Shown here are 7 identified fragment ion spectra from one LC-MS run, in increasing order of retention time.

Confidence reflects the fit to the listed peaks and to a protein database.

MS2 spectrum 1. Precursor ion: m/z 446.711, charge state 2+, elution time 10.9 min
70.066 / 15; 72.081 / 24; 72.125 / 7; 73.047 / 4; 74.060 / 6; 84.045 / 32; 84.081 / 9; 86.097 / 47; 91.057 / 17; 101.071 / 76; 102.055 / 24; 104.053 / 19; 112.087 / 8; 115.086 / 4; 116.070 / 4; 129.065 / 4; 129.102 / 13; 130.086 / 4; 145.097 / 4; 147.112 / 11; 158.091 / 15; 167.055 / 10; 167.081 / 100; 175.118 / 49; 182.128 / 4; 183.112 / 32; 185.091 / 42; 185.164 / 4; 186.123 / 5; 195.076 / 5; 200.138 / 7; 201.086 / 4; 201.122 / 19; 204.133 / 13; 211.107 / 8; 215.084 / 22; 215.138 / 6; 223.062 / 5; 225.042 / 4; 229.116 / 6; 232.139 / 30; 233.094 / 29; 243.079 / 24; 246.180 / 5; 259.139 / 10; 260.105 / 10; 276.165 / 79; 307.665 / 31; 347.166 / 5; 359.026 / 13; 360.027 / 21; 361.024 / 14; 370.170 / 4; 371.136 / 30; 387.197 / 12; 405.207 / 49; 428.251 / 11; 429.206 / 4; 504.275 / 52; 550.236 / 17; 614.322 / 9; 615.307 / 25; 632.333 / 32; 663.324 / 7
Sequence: EMQVETR, confident
Chemical formula: C35H61N11O14S
Protein match: Carboxy-terminal-processing protease (ctpA, A0A0K2GG72)
Location: 92-98
Identified fragments:
* 72.081 = V immonium
* 74.060 = T immonium
* 84.045 = E-H2O immonium
* 101.071 = Q immonium
* 102.055 = a1
* 104.053 = M immonium
* 112.087 = R-NH3 immonium
* 158.091 = y1-NH3
* 175.118 = y1
* 201.122 = VE-CO internal
* 211.107 = VE-H2O internal
* 229.116 = VE internal
* 233.094 = a2
* 243.079 = b2-H2O
* 259.139 = y2-NH3
* 260.105 = MQ internal
* 276.165 = y2
* 307.665 = y5-H2O^2+
* 371.136 = b3-H2O
* 387.197 = y3-H2O
* 405.207 = y3
* 504.275 = y4
* 614.322 = y5-H2O
* 615.307 = y5-NH3
* 632.333 = y5

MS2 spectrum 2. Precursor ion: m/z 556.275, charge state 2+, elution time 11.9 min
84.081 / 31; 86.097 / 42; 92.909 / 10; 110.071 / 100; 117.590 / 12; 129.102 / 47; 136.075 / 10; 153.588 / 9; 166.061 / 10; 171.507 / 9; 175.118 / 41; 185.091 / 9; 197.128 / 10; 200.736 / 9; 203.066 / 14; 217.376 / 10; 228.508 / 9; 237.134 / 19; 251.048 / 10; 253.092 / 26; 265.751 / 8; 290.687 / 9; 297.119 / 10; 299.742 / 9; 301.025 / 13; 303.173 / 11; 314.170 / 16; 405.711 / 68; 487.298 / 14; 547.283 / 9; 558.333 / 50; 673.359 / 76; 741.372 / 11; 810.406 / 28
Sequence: SDVHDAALQR, confident
Chemical formula: C45H74N16O17
Protein match: Uncharacterized protein (NITMOv2_2378, A0A0K2GCW5)
Location: 2-11
Identified fragments:
* 86.097 = L/I immonium
* 110.071 = H immonium
* 175.118 = y1
* 203.066 = b2
* 237.134 = VH internal
* 253.092 = HD internal
* 303.173 = y2
* 405.711 = y7^2+
* 487.298 = y4
* 547.283 = p-H2O^2+
* 558.333 = y5
* 673.359 = y6
* 810.406 = y7

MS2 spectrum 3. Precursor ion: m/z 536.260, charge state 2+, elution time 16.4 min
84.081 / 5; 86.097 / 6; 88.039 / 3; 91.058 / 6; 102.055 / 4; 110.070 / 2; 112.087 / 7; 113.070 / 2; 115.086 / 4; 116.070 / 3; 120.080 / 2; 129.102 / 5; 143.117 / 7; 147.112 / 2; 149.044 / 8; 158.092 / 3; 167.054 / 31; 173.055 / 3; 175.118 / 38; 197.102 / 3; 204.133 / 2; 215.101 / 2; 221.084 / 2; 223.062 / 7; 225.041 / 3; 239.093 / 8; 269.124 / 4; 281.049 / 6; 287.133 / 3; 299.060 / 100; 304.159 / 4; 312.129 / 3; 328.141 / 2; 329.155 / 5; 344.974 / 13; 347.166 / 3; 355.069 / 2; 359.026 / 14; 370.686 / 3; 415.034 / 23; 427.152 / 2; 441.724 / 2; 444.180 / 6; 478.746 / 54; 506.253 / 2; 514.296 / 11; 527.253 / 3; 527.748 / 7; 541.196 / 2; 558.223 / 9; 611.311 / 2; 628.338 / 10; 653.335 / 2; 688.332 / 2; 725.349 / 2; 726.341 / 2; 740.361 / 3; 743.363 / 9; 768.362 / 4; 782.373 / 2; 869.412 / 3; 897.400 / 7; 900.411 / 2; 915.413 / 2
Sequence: DGRDNPLER, confident
Chemical formula: C42H70N16O17
Protein match: Peptidyl-prolyl cis-trans isomerase (ppiB, A0A0K2GAE0)
Location: 152-160
Identified fragments:
* 86.097 = L/I immonium
* 88.039 = a1
* 102.055 = E immonium
* 112.087 = R-NH3 immonium
* 158.092 = y1-NH3
* 173.055 = b2
* 175.118 = y1
* 287.133 = y2-NH3
* 304.159 = y2
* 312.129 = b3-NH3
* 328.141 = b6^2+
* 329.155 = b3
* 427.152 = b4-NH3
* 441.724 = y7-NH3^2+
* 444.180 = b4
* 478.746 = y8^2+
* 514.296 = y4
* 527.253 = p-H2O^2+
* 527.748 = p-NH3^2+
* 541.196 = b5-NH3
* 558.223 = b5
* 611.311 = y5-NH3
* 628.338 = y5
* 725.349 = y6-H2O
* 726.341 = y6-NH3
* 740.361 = a7
* 743.363 = y6
* 768.362 = b7
* 897.400 = b8

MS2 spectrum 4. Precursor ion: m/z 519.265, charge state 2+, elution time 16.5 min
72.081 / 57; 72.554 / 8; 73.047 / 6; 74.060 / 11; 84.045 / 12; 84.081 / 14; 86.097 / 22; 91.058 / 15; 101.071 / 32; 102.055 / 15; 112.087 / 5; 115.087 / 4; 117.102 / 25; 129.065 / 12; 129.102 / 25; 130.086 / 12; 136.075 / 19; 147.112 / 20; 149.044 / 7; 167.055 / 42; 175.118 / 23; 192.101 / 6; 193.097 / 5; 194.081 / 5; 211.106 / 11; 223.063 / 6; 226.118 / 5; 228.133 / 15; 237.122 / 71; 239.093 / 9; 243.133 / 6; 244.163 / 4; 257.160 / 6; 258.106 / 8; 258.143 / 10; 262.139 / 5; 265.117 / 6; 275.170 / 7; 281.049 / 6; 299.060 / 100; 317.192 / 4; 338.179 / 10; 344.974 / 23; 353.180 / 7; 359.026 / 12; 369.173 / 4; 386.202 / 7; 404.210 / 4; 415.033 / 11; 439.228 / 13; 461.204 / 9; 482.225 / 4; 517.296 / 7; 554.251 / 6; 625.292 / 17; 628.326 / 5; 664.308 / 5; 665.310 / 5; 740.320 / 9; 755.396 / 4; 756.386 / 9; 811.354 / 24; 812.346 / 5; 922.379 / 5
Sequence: TYQQLEQK, confident
Chemical formula: C45H72N12O16
Protein match: Uncharacterized protein (NITMOv2_0397, A0A0K2G799)
Location: 239-246
Identified fragments:
* 74.060 = a1
* 84.045 = E-H2O immonium
* 84.081 = K-NH3 immonium
* 86.097 = L/I immonium
* 101.071 = Q immonium
* 102.055 = E immonium
* 129.102 = y1-H2O
* 130.086 = y1-NH3
* 136.075 = Y immonium
* 147.112 = y1
* 237.122 = a2
* 257.160 = y2-H2O
* 258.143 = y2-NH3
* 265.117 = b2
* 275.170 = y2
* 386.202 = y3-H2O
* 404.210 = y3
* 517.296 = y4
* 628.326 = y5-NH3
* 755.396 = y6-H2O
* 756.386 = y6-NH3

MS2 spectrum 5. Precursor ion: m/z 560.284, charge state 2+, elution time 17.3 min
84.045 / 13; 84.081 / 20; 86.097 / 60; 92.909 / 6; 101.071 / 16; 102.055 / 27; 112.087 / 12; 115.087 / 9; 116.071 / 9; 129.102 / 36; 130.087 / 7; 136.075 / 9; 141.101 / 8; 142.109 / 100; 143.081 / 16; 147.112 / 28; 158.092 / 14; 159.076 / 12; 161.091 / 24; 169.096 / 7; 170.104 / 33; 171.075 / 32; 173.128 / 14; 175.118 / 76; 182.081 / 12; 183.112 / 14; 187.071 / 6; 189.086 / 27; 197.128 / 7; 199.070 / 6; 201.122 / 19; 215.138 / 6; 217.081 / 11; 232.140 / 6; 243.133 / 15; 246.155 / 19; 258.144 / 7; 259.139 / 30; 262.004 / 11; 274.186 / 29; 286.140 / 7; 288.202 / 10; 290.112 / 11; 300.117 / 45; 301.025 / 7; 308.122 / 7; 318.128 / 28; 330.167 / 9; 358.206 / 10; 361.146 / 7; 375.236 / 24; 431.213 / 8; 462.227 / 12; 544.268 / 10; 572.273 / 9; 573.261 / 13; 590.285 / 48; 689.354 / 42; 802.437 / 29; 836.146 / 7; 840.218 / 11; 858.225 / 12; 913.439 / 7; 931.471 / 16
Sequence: TSELVQSEAR, confident
Chemical formula: C45H78N14O19
Protein match: histidine kinase (NITMOv2_3271, A0A0K2GFN3)
Location: 1228-1237
Identified fragments:
* 84.045 = E-H2O immonium
* 86.097 = L/I immonium
* 101.071 = Q immonium
* 102.055 = E immonium
* 112.087 = R-NH3 immonium
* 158.092 = y1-NH3
* 161.091 = a2
* 171.075 = b2-H2O
* 175.118 = y1
* 189.086 = b2
* 199.070 = SE-H2O internal
* 215.138 = EL-CO internal
* 217.081 = SE internal
* 243.133 = EL internal
* 246.155 = y2
* 300.117 = b3-H2O
* 318.128 = b3
* 330.167 = SEL internal
* 431.213 = b4
* 462.227 = y4
* 572.273 = y5-H2O
* 573.261 = y5-NH3
* 590.285 = y5
* 689.354 = y6
* 802.437 = y7
* 931.471 = y8

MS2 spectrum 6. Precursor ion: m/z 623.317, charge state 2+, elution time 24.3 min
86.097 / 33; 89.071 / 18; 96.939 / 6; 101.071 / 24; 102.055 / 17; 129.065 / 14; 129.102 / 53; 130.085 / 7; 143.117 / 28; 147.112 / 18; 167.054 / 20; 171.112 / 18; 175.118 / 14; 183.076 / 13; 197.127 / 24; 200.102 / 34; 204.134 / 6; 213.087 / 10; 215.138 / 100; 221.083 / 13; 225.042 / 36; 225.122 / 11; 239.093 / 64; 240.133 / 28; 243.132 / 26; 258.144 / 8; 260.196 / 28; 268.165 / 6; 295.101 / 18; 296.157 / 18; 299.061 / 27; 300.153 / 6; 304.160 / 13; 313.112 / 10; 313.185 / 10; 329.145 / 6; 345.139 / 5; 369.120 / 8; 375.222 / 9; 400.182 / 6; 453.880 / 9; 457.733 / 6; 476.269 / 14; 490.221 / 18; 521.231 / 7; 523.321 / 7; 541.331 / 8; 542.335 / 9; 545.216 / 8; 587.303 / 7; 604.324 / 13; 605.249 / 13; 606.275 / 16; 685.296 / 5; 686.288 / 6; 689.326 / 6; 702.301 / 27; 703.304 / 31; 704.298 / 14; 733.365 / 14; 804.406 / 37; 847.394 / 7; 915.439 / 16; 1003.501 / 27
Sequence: EIAQAEQTDIK, confident
Chemical formula: C52H88N14O21
Protein match: Putative Universal stress protein UspA (Modular protein) (NITMOv2_0498, A0A0K2G7V8)
Location: 260-270
Identified fragments:
* 86.097 = L/I immonium
* 101.071 = Q immonium
* 102.055 = a1
* 129.102 = y1-H2O
* 130.085 = y1-NH3
* 147.112 = y1
* 215.138 = a2
* 225.122 = b2-H2O
* 243.132 = b2
* 260.196 = y2
* 296.157 = b3-H2O
* 313.185 = IAQ internal
* 329.145 = QAE internal
* 345.139 = QTD internal
* 375.222 = y3
* 400.182 = AQAE internal
* 457.733 = y8-H2O^2+
* 476.269 = y4
* 587.303 = y5-NH3
* 604.324 = y5
* 733.365 = y6
* 804.406 = y7
* 915.439 = y8-NH3
* 1003.501 = y9

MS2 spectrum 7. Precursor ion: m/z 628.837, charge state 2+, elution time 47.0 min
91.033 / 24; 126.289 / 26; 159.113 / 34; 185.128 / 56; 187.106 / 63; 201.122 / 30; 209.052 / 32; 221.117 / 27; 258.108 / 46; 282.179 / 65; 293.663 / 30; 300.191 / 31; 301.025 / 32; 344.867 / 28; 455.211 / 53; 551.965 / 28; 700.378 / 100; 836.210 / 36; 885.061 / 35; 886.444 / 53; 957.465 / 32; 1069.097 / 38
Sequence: VSLAADPVEEVK, fairly confident
Chemical formula: C55H93N13O20
Protein match: 4-hydroxy-3-methylbut-2-en-1-yl diphosphate synthase (flavodoxin) (ispG, A0A0K2G879)
Location: 233-244
Identified fragments:
* 159.113 = a2
* 187.106 = b2
* 258.108 = AAD internal
* 282.179 = b3-H2O
* 300.191 = b3
* 455.211 = PVEE internal
* 700.378 = y6
* 886.444 = y8

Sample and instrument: The analysed material came from Nitrospira moscoviensis. Experimental condition: run type: fraction series; strain: M-1; genome: NZ_CP011801.1; material: cells; medium: NOB mineral salts medium with nitrite; setting: membrane bioreactor, steady state; extract: soluble protein fraction, high pH reversed-phase fractionated; fraction: high pH fraction 1. Digestion was done with trypsin. Data acquired on Q Exactive.